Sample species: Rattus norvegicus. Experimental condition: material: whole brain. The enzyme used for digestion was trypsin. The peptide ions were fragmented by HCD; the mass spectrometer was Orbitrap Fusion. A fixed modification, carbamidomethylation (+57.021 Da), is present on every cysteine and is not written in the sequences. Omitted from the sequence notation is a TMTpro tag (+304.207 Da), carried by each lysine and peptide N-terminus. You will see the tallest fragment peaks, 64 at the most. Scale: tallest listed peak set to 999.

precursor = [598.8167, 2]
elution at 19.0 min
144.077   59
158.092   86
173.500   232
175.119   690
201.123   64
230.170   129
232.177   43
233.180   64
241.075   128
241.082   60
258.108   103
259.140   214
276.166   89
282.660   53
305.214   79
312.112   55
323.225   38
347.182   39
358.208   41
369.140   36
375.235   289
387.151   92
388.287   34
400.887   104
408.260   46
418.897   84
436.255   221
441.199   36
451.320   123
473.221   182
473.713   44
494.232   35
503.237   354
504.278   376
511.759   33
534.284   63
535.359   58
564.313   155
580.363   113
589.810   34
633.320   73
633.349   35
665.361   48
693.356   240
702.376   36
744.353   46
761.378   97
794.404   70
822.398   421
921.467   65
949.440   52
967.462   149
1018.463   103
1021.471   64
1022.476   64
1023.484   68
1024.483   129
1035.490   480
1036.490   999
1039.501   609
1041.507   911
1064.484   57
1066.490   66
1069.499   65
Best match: MQEEVTR [0.99]
Mods: only the fixed ones
Chemical formula: C43[13C]7H86N12[15N]2O17S
Theoretical neutral mass: 1195.6192 Da
Precursor mass error: -0.3 ppm
Share of listed intensity explained: 36%
Organism: Rattus norvegicus
Neutral mass: 1195.619 Da
Order not fixed by the main ion series: none
Fragment assignments: 158.092: y1-NH3+; 175.119: y1+; 259.140: y2-NH3+; 276.166: y2+; 305.214: cleaved tag; 358.208: y3-NH3+; 369.140: internal QEE-H2O; 375.235: y3+; 387.151: internal QEE; 408.260: a1+; 436.255: b1+; 504.278: y4+; 564.313: b2+; 589.810: parent-H2O++; 633.320: y5+; 665.361: a3+; 693.356: b3+; 744.353: y6-NH3+; 761.378: y6+; 794.404: a4+; 822.398: b4+; 921.467: b5+